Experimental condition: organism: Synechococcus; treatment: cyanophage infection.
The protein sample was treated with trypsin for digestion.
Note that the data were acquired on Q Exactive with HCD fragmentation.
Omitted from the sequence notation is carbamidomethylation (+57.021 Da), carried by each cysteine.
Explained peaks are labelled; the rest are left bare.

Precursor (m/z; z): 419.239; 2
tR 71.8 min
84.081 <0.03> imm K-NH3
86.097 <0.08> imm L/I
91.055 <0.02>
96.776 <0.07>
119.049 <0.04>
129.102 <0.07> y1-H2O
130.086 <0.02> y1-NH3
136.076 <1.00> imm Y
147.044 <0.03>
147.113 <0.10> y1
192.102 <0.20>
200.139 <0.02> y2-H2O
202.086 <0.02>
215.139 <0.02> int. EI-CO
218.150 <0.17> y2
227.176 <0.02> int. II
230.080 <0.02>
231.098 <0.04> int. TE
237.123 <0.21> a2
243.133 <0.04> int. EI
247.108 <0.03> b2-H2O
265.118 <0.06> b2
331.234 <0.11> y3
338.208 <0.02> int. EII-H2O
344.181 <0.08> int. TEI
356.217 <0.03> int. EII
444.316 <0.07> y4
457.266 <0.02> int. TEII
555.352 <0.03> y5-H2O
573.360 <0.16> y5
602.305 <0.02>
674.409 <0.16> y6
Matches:
  YTEIIAK [very strong]
PTMs: none; Molecular formula: C39H64N8O12; Cleavages seen: 6 of 6; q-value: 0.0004